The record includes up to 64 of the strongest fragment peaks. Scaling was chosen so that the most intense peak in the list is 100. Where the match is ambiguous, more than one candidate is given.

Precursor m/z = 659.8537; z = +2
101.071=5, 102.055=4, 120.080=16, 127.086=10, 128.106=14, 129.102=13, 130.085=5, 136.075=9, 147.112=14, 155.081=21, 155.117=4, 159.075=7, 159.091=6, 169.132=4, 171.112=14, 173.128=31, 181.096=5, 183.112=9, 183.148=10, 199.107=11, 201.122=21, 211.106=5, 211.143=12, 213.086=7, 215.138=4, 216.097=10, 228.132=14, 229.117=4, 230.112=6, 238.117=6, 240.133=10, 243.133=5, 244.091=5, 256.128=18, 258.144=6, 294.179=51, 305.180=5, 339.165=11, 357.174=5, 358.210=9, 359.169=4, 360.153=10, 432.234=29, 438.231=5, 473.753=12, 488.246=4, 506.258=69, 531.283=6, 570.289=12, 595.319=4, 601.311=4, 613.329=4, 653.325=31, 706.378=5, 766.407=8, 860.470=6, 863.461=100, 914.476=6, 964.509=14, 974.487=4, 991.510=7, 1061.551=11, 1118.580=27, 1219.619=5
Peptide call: VTGPTPLFPDFK - confident
Modifications: none; Mass error: -3.1 ppm; Matched intensity: 81%; Protein match: Tether containing UBX domain for GLUT4-like (LOC116299499, A0A6P8IA33); Neutral mass: 1317.693 Da; Order not shown by the fragments: P9-D10
Matched peaks:
101.071=5 <?>, 102.055=4 <?>, 120.080=16 <Imm-F>, 127.086=10 <int. GP-CO>, 128.106=14 <?>, 129.102=13 <y1-H2O>, 130.085=5 <y1-NH3>, 136.075=9 <?>, 147.112=14 <y1>, 155.081=21 <int. GP>, 155.117=4 <?>, 159.075=7 <int. TG>, 159.091=6 <?>, 169.132=4 <?>, 171.112=14 <int. PT-CO>, 173.128=31 <a2>, 181.096=5 <int. PT-H2O>, 183.112=9 <b2-H2O>, 183.148=10 <int. PL-CO>, 199.107=11 <int. PT>, 201.122=21 <b2>, 211.106=5 <?>, 211.143=12 <int. PL>, 213.086=7 <int. PD>, 215.138=4 <?>, 216.097=10 <?>, 228.132=14 <?>, 229.117=4 <?>, 230.112=6 <?>, 238.117=6 <int. TGP-H2O>, 240.133=10 <b3-H2O>, 243.133=5 <?>, 244.091=5 <?>, 256.128=18 <int. TGP>, 258.144=6 <b3>, 294.179=51 <y2>, 305.180=5 <?>, 339.165=11 <?>, 357.174=5 <int. TGPT>, 358.210=9 <int. PLF>, 359.169=4 <?>, 360.153=10 <int. FPD>, 432.234=29 <y7++>, 438.231=5 <b5-H2O>, 473.753=12 <y8-H2O++>, 488.246=4 <y4-H2O>, 506.258=69 <y4>, 531.283=6 <y9++>, 570.289=12 <int. PLFPD>, 595.319=4 <?>, 601.311=4 <y11-H2O++>, 613.329=4 <?>, 653.325=31 <y5>, 706.378=5 <?>, 766.407=8 <y6>, 860.470=6 <?>, 863.461=100 <y7>, 914.476=6 <?>, 964.509=14 <y8>, 974.487=4 <?>, 991.510=7 <?>, 1061.551=11 <y9>, 1118.580=27 <y10>, 1219.619=5 <y11>

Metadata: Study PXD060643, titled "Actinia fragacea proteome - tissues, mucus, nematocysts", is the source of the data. Sample: Actinia fragacea. Digestion was done with trypsin. Precursors were fragmented using HCD; instrument: Q Exactive HF.